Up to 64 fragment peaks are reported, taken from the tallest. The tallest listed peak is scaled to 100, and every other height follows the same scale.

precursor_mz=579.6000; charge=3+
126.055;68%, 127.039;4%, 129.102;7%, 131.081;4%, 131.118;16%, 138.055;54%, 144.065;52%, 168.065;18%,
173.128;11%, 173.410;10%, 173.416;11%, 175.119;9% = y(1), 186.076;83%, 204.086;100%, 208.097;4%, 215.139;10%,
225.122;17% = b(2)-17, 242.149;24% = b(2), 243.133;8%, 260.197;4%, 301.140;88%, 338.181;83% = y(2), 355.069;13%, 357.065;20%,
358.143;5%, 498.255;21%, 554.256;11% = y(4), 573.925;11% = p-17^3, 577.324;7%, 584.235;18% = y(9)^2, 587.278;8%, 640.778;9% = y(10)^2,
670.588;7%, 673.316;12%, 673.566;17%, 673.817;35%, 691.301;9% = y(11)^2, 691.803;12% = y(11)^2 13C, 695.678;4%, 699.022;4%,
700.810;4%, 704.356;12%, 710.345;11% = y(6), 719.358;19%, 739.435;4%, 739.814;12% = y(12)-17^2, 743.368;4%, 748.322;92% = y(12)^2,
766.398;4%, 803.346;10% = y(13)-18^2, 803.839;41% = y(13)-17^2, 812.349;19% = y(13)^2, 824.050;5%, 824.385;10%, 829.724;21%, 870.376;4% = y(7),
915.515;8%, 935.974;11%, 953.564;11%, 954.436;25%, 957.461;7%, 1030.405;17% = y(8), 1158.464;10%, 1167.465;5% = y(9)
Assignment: IQNTLHC[Carbamidomethyl]C[Carbamidomethyl]GVTDYR, probability 99%
Mods: carbamidomethylation on C7 and carbamidomethylation on C8; Molecular formula: C71H113N23O24S2; Monoisotopic mass: 1735.7770 Da; Precursor mass error: +0.7 ppm; Explained intensity: 32%; Bond coverage: 11 of 13; Protein: Tetraspanin-6 (TSPAN6, O43657); Species: Homo sapiens; Order not shown by the fragments: G9-V10, T11-D12

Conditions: The origin of the sample is Homo sapiens. Method development for quantitative O-glycoproteomics using data-independent acquisition with a spectral library of core1 O-glycopeptides built from cell lines and human serum. Conditions of this sample: material: cells; extract: tryptic digest, VVA lectin enrichment (Tn glycopeptides). Digestion: trypsin. MS2 spectra: HCD, acquired on Orbitrap Fusion.